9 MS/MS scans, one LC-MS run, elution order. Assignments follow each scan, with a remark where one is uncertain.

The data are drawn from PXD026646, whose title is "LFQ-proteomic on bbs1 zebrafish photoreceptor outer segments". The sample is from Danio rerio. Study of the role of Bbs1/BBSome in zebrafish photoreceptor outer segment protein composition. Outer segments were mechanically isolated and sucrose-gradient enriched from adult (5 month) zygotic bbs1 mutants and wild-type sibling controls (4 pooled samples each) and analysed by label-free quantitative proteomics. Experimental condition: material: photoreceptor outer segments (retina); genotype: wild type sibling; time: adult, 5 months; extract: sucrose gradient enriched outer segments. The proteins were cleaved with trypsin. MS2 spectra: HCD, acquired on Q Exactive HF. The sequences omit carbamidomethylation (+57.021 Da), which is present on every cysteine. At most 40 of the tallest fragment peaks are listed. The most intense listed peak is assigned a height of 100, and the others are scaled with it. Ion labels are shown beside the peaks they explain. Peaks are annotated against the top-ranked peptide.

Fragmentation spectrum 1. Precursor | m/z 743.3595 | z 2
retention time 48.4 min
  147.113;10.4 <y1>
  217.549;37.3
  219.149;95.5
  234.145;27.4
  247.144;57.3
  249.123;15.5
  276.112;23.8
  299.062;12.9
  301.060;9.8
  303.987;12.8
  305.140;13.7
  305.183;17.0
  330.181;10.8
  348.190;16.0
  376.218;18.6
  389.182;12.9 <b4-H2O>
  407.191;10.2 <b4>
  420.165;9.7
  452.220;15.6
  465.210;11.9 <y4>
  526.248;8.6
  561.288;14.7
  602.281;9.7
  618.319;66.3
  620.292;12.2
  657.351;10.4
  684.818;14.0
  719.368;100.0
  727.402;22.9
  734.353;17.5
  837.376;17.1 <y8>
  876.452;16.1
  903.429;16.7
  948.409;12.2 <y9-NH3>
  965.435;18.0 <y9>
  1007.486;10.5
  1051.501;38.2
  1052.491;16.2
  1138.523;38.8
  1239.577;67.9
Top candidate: GTFTIQDTGVGM[Oxidation]NK as its M+1 isotope (85%); or none of these (15%)
Backbone bonds with an ion: 5 of 13
Protein: Heat shock protein 75 kDa, mitochondrial (trap1, A0A2R8RKV0)

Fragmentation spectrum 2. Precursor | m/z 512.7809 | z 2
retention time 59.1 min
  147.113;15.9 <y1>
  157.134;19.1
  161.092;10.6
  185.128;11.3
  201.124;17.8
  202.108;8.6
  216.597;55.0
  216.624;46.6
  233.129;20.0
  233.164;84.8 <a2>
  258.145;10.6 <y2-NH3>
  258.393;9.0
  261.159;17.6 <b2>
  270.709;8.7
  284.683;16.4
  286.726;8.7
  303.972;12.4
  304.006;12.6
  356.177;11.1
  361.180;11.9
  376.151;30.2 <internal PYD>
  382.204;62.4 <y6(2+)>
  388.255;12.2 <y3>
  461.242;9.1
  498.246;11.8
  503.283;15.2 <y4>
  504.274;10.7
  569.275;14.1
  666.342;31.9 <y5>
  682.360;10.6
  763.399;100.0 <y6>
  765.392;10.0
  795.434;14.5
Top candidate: FLPYDIQK as its M+1 isotope (99%)
Backbone bonds with an ion: 5 of 7
Protein: YjeF N-terminal domain-containing 3 (yjefn3, Q1LVI2)

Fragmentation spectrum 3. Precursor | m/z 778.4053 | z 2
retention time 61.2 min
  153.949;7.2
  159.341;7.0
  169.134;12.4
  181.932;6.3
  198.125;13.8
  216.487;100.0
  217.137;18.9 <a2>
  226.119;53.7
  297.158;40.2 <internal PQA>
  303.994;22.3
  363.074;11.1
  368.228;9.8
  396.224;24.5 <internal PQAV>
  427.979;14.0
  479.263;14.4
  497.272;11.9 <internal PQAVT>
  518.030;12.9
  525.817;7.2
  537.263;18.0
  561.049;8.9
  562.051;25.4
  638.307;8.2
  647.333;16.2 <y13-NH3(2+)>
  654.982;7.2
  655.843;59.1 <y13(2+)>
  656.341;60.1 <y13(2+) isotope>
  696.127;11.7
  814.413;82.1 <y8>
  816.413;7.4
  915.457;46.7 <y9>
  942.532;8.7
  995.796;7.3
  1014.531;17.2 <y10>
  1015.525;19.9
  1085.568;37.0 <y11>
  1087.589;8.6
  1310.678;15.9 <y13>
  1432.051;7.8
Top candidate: LMPQAVTPGGPVEMK as its M+1 isotope (90%)
Backbone bonds with an ion: 5 of 14
Protein: Mitochondrial glutamate carrier 1 (slc25a22a, A0AC58IWX0)

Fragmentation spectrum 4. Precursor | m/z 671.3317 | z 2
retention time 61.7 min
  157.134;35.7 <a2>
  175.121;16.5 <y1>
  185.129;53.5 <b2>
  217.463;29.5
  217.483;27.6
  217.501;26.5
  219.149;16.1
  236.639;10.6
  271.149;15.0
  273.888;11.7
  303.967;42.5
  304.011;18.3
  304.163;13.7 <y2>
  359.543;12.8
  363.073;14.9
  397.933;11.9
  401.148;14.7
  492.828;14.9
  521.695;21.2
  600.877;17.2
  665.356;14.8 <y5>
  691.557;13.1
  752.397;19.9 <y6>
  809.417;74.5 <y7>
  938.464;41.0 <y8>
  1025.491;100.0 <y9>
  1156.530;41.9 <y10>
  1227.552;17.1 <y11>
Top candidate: IAMSEGSTFLER as its M+1 isotope (99%)
Backbone bonds with an ion: 9 of 11
Protein: Transporter (slc6a9, Q4FIV6)

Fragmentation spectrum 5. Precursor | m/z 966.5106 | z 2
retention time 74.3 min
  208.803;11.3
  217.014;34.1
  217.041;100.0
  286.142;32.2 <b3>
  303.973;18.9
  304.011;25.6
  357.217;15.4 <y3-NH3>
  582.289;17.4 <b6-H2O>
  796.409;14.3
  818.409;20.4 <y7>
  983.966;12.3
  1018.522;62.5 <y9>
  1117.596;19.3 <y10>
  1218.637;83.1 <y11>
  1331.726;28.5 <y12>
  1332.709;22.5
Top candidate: LGDVSQITVSLNNTDLNK as its M+1 isotope (90%)
Backbone bonds with an ion: 6 of 17
Protein: Villin-like protein isoform X1 (vill, A0A8M9P642)

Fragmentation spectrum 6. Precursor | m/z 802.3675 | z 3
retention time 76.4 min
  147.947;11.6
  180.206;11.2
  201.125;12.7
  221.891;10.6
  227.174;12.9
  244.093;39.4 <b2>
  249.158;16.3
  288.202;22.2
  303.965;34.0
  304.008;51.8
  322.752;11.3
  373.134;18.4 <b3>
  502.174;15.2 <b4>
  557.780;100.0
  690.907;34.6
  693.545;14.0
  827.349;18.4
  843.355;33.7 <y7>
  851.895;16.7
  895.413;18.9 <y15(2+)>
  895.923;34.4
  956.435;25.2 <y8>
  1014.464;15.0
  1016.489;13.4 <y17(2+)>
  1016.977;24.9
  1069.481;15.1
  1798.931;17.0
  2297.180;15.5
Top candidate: DQEELAQQYETILQECGHGR as its M+1 isotope (90%)
Backbone bonds with an ion: 6 of 19
Protein: Synaptic vesicle glycoprotein 2A (sv2a, E7F6Z2)

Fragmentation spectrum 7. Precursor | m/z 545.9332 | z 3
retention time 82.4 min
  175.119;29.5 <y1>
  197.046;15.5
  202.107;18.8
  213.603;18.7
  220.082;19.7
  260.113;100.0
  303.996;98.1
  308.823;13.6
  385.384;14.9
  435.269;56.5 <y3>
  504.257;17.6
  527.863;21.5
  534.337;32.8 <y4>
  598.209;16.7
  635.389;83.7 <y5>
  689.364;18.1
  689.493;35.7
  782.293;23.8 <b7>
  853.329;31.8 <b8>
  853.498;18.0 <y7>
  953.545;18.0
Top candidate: SPHDDTEAFTVFLR as its M+1 isotope (90%)
Backbone bonds with an ion: 6 of 13
Protein: Proton-coupled zinc antiporter SLC30A9, mitochondrial (slc30a9, Q5PQZ3)

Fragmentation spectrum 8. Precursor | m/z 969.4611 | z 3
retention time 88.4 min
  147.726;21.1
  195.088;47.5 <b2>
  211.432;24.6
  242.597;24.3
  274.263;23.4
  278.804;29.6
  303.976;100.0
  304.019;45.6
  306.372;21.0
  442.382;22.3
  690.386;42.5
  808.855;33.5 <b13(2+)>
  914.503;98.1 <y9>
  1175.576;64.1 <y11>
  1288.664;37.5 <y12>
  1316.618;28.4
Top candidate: GHEFM[Oxidation]WNEHLGYVLTCPSNLGTGLR as its M+2 isotope (60%); or none of these (40%)

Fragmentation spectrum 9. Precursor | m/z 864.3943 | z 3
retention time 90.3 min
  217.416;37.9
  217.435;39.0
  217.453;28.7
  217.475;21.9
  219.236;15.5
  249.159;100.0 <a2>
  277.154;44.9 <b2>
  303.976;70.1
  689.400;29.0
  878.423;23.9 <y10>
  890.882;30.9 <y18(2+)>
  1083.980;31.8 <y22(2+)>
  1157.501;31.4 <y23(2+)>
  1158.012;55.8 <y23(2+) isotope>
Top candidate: IYFGSEIPHMFMDSGPGSSSSAASK as its M+1 isotope (60%); or none of these (40%)